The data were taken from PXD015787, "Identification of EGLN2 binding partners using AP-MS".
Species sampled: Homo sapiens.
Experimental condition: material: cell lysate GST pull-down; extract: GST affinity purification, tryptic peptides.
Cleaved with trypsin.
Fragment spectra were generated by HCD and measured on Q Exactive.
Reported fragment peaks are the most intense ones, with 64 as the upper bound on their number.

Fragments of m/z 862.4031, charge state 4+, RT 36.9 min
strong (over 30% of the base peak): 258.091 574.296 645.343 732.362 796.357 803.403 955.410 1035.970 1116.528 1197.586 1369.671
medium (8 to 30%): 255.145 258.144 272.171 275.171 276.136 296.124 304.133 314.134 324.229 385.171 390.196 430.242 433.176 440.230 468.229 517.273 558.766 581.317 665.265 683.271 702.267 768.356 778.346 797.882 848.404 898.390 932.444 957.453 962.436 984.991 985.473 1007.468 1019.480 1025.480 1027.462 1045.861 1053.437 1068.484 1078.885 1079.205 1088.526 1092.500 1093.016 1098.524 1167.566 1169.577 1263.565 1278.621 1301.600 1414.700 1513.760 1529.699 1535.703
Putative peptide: M(+15.99)GVESYLPC(+57.02)PLLPSYH(+57.02)C(+57.02)PGVPSEASAGSGTPR, probability 70%
Observed mass: 3445.583 Da
Marked peaks:
| m/z | ion |
|---|---|
| 255.145 | y2-NH3+ |
| 258.091 | int. PC(+57.02) |
| 272.171 | y2+ |
| 276.136 | a3+ |
| 296.124 | int. PSE-H2O |
| 304.133 | b3+ |
| 314.134 | int. PSE |
| 324.229 | int. PLL |
| 385.171 | int. PSEA |
| 430.242 | y4+ |
| 433.176 | b4+ |
| 468.229 | int. LPC(+57.02)P |
| 517.273 | y5+ |
| 558.766 | y12++ |
| 574.296 | y6+ |
| 665.265 | b6-H2O+ |
| 683.271 | b6+ |
| 702.267 | int. PSYH(+57.02)C(+57.02) |
| 732.362 | y8+ |
| 768.356 | a7+ |
| 778.346 | b7-H2O+ |
| 796.357 | b7+ |
| 803.403 | y9+ |
| 932.444 | y10+ |
| 1019.480 | y11+ |
| 1027.462 | y20-NH3++ |
| 1035.970 | y20++ |
| 1053.437 | b9+ |
| 1092.500 | y21++ |
| 1098.524 | y12-H2O+ |
| 1116.528 | y12+ |
| 1197.586 | y23++ |
| 1263.565 | b11+ |
| 1369.671 | y15+ |
| 1529.699 | y16+ |